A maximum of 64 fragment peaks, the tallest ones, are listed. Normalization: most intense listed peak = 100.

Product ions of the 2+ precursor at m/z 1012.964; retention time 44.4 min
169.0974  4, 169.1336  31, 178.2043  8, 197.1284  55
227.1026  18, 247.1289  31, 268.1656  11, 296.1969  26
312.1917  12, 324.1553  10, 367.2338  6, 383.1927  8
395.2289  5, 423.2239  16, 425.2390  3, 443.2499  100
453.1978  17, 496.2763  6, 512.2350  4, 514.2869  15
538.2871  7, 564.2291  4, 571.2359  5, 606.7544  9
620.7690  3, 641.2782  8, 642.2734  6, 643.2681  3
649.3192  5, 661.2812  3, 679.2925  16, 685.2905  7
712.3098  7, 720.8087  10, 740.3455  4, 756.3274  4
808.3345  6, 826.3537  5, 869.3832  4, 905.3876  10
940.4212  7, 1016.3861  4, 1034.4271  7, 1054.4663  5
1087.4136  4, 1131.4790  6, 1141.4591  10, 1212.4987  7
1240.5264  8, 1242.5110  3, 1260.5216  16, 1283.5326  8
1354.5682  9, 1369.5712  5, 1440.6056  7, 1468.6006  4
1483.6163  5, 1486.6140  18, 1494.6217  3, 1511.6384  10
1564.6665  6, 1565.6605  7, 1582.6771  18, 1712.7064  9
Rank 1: EVPAVDEEANGEEAAAPVVE
Conf.: 0.98
Mods: none; Elemental formula: C85H133N21O36; Intensity explained: 43%; Cleavages seen: 11 of 19; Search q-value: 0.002; Protein match: Uncharacterized protein (LOC112274277, A0A2K1IR35); Residues whose order the peaks leave open: E1-V5, D6-E7, G11-E12, P17-V18, V19-E20
Fragment assignments:
| m/z | ion |
|---|---|
| 247.1289 | y2 |
| 443.2499 | y4 |
| 514.2869 | y5 |
| 496.2763 | b5 |
| 740.3455 | b7 |
| 869.3832 | b8 |
| 940.4212 | b9 |
| 1054.4663 | b10 |
| 1240.5264 | b12 |
| 1369.5712 | b13 |
| 1440.6056 | b14 |
| 1511.6384 | b15 |
| 1582.6771 | b16 |
| 425.2390 | y4-H2O |
| 1494.6217 | b15-NH3 |
| 1564.6665 | b16-H2O |
| 1565.6605 | b16-NH3 |
| 268.1656 | internal-VPA |
| 296.1969 | internal-PVV |
| 367.2338 | internal-VPAV |
| 383.1927 | internal-PAVD |
| 512.2350 | internal-PAVDE |
| 641.2782 | internal-PAVDEE |

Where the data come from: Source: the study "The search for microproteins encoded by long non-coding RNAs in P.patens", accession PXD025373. The analysed material came from Physcomitrium patens. Conditions of this sample: material: gametophore; extract: endogenous peptides. Protease digestion: not performed. Instrument: Q Exactive HF, HCD.